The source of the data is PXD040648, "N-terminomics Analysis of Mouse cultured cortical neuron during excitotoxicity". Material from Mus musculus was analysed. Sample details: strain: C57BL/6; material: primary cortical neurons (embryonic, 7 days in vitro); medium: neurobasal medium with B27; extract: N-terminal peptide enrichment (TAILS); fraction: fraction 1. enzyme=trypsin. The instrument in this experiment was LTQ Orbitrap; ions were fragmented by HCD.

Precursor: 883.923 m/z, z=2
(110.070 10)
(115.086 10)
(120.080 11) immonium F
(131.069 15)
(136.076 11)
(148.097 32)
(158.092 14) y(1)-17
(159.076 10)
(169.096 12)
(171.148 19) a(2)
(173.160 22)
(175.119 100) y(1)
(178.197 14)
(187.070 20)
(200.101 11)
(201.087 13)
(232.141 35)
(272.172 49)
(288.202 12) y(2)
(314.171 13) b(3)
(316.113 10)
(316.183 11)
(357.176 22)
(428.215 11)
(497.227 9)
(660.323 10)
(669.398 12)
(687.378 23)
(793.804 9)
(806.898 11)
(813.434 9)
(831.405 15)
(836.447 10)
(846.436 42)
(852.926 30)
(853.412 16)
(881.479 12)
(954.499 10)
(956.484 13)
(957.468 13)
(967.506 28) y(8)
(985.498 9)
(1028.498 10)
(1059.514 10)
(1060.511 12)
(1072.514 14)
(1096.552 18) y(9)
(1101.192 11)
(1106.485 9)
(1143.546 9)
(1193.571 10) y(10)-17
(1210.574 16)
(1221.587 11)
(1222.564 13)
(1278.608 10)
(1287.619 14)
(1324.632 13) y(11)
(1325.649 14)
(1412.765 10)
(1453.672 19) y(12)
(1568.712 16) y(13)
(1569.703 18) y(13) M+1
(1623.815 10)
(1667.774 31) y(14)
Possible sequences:
  (me2)-AVDENNESTAC(cam)FLIR | 0.90
Cleavages seen: 8 of 14; From protein: Rabankyrin-5 (Ankfy1, Q810B6); Residues: 732-746; Protein's organism: Mus musculus; Neutral mass: 1765.831 Da; Order taken from the database: S8-L13